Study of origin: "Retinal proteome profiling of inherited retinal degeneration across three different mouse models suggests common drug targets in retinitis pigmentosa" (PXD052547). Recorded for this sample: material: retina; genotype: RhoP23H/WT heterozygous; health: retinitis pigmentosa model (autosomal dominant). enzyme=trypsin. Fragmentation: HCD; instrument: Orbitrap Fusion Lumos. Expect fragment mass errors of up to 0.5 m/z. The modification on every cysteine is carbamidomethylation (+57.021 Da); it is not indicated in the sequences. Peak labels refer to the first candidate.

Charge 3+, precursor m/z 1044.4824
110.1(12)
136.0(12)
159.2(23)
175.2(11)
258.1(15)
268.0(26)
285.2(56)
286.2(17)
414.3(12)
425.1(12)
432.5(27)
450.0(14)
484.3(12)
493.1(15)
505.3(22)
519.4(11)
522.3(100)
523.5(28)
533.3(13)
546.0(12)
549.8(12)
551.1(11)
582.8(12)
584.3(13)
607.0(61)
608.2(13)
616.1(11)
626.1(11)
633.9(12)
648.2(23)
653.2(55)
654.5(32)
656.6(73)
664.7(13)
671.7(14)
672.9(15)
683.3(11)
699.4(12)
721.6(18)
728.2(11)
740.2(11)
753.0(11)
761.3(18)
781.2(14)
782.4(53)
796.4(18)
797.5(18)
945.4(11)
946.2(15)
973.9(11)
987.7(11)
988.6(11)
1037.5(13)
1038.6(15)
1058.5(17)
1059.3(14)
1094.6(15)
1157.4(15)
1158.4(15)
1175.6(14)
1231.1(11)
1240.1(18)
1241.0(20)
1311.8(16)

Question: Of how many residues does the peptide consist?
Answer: Length: 25 residues.

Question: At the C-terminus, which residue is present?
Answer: Arginine, R.

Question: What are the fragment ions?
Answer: y1 +R 175.2, y3 +SY 425.1, y4 +P 522.3, y5 +M 653.2, y6 +E 782.4, y7 +Y 945.4, y8 +L 1058.5, y9 +V 1157.4, b2 +FH 285.2, b4 +FS 519.4, b5 +E 648.2, b6 +I 761.3, b7++ +H 450.0, b9++ +SL 549.8, b10++ +N 607.0, b11 +V 1311.8, b11++ 656.6, b17++ 1037.5, b19++ +LY 1175.6, b20++ +E 1240.1, y4-NH3 505.3, b20-H2O++ 1231.1, precursor-H2O+++ 1038.6, H immonium 110.1, Y immonium 136.0, W immonium 159.2, y4 13C 523.5

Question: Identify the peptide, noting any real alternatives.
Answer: FHFSEIHSLNVMEGCWVLYEMPSYR (confidence 0.99)

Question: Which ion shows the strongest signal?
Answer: At m/z 522.3 the ion is y4, which denotes the last 4 residues (PSYR), charge 1+.